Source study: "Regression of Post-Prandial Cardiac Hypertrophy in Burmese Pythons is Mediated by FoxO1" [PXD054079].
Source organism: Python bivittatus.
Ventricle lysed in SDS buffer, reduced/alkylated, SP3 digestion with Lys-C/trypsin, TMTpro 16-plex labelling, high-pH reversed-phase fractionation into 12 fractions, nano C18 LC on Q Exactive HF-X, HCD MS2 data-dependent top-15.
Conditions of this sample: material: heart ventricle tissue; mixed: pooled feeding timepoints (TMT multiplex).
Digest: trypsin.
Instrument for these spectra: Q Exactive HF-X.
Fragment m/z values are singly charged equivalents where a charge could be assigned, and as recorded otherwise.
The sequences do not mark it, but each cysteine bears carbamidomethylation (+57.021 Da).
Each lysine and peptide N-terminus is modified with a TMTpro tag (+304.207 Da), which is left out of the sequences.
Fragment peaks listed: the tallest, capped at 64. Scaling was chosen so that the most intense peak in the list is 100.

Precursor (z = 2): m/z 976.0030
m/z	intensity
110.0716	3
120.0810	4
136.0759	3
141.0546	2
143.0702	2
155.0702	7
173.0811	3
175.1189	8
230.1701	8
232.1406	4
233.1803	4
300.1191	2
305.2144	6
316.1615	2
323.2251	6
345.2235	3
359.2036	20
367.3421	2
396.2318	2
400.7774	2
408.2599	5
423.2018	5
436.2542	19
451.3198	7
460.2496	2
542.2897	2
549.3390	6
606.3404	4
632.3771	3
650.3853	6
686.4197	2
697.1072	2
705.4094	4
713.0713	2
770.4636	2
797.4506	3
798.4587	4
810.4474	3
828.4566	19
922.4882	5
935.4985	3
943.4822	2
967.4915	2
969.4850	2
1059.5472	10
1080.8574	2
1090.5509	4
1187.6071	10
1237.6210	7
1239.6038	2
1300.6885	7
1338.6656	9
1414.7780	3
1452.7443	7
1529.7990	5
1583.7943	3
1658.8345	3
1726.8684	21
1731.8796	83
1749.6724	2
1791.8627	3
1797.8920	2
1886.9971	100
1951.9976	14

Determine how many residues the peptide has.
Number of residues: 13.

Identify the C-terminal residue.
It is arginine (R).

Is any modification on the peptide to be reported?
Yes. To be listed: oxidation on M12.

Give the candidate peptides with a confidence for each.
MLTFFDQILDTM(ox)R
Assignment confidence: confident
Close rivals: -

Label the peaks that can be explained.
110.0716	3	unknown
120.0810	4	F immonium
136.0759	3	unknown
141.0546	2	unknown
143.0702	2	unknown
155.0702	7	unknown
173.0811	3	unknown
175.1189	8	y1
230.1701	8	unknown
232.1406	4	unknown
233.1803	4	unknown
300.1191	2	unknown
305.2144	6	tag ion
316.1615	2	unknown
323.2251	6	unknown
345.2235	3	unknown
359.2036	20	y3-CH4SO
367.3421	2	unknown
396.2318	2	unknown
400.7774	2	unknown
408.2599	5	a1
423.2018	5	y3
436.2542	19	b1
451.3198	7	unknown
460.2496	2	unknown
542.2897	2	unknown
549.3390	6	b2
606.3404	4	unknown
632.3771	3	b3-H2O
650.3853	6	b3
686.4197	2	unknown
697.1072	2	unknown
705.4094	4	unknown
713.0713	2	unknown
770.4636	2	unknown
797.4506	3	b4
798.4587	4	unknown
810.4474	3	unknown
828.4566	19	y7-CH4SO
922.4882	5	unknown
935.4985	3	unknown
943.4822	2	y8-CH4SO
967.4915	2	parent-NH3²⁺
969.4850	2	unknown
1059.5472	10	b6
1080.8574	2	unknown
1090.5509	4	y9-CH4SO
1187.6071	10	b7
1237.6210	7	y10-CH4SO
1239.6038	2	unknown
1300.6885	7	b8
1338.6656	9	y11-CH4SO
1414.7780	3	unknown
1452.7443	7	unknown
1529.7990	5	unknown
1583.7943	3	unknown
1658.8345	3	unknown
1726.8684	21	unknown
1731.8796	83	unknown
1749.6724	2	unknown
1791.8627	3	unknown
1797.8920	2	unknown
1886.9971	100	unknown
1951.9976	14	unknown